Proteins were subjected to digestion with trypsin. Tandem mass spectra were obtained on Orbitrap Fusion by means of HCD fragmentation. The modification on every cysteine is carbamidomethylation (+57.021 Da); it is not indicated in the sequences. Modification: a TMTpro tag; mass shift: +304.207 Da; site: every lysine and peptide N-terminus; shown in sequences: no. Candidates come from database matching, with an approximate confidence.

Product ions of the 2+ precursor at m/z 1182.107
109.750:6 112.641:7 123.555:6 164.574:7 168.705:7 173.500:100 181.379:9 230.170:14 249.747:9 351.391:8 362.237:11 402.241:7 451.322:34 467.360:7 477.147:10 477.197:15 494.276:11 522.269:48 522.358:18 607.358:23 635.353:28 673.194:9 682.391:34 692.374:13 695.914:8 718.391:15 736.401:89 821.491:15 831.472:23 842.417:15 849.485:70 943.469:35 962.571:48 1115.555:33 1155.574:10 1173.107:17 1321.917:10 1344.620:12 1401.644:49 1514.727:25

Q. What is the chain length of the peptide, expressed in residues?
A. It contains 17 residues.

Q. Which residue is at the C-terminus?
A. The residue is lysine (K).

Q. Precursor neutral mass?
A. Computed: 2362.199 Da. Method: (m/z − 1.00728) × 2.

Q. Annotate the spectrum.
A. 362.237: b_1, 451.322: y_1, 494.276: a_2, 522.269: b_2, 522.358: y_2, 607.358: a_3, 635.353: b_3, 682.391: y_3, 718.391: b_4-H2O, 736.401: b_4, 821.491: a_5, 831.472: b_5-H2O, 842.417: y_4, 849.485: b_5, 943.469: y_5, 962.571: b_6, 1115.555: y_7, 1173.107: precursor-H2O^2, 1344.620: y_10, 1401.644: y_11, 1514.727: y_12

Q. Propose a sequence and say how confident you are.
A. GCITIIGGGDTATCCAK, almost certain

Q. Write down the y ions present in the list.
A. y1, y2, y3, y4, y5, y7, y10, y11 and y12.

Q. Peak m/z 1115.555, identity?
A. m/z 1115.555 represents y_7, namely the last 7 residues (TATCCAK), charge 1+.

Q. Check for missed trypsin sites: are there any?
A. No missed cleavages.